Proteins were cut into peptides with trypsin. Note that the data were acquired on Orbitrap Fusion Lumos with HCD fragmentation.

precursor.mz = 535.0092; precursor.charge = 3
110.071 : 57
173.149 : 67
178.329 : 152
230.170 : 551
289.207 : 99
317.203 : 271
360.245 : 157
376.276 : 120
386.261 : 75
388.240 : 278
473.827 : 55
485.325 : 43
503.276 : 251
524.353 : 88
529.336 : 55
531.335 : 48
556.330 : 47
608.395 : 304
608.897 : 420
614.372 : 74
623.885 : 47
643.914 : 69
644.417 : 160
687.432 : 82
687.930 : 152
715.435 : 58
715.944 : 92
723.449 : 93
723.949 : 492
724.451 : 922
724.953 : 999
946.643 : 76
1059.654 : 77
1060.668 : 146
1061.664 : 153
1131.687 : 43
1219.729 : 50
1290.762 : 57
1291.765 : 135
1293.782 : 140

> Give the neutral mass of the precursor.
Multiplying (m/z − 1.00728) by 3 gives a neutral mass of 1602.006 Da.

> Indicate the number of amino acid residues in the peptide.
10 residues long.

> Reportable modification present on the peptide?
Yes, the peptide carries a TMT 6/10/11-plex tag on the N-terminus, a TMT 6/10/11-plex tag on K9 and a TMT 6/10/11-plex tag on K10.

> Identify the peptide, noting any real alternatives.
(tmt)-SAPATGGVK(tmt)K(tmt)
How sure: confident, 99%
Not ruled out: none found

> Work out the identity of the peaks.
| m/z | ion |
|---|---|
| 230.17 | tag ion |
| 289.21 | a_1 |
| 317.20 | b_1 |
| 360.25 | a_2 |
| 376.28 | y_1 |
| 388.24 | b_2 |
| 473.83 | y_5^2 |
| 524.35 | y_6^2 |
| 529.34 | precursor-17^3 |
| 556.33 | b_4 |
| 608.40 | y_8^2 |
| 608.90 | y_8^2+i |
| 614.37 | b_9^2 |
| 643.91 | y_9^2 |
| 946.64 | y_5 |

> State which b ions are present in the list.
b1, b2, b4 and b9.